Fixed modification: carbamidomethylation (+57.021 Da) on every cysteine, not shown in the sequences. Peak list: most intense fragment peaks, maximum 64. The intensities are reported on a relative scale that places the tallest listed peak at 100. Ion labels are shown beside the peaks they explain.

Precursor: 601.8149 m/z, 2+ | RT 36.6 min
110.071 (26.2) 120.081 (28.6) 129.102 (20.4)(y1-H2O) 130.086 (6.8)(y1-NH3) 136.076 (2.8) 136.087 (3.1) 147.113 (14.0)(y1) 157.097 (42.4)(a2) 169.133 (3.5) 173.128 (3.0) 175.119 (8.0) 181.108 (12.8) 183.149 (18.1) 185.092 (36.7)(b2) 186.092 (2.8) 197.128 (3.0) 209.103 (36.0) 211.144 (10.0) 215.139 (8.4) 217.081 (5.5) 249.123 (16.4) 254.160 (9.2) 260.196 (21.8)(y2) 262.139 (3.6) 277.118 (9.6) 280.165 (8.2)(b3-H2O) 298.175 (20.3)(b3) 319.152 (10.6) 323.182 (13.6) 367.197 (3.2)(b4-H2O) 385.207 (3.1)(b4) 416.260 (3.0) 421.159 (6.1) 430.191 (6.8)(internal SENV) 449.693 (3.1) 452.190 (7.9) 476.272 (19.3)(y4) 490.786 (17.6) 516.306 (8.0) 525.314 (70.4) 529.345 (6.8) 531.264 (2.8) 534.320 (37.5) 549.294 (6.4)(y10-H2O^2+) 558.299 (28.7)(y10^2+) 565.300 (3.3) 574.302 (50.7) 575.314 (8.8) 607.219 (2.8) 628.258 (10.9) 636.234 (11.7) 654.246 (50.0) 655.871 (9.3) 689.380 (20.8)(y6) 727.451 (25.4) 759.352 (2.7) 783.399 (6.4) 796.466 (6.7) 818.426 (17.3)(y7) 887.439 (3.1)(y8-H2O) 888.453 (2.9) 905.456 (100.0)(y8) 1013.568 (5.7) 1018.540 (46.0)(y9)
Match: SPLSENVSELK
Match confidence: 99%
Other contenders: n/a
Modified residues: none | Molecular formula: C51H87N13O20 | Error: -3.1 ppm | Matched intensity: 42% | Bonds covered: 8 of 10 | Protein's organism: Homo sapiens

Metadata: Source species: Homo sapiens. The fragmentation method was HCD.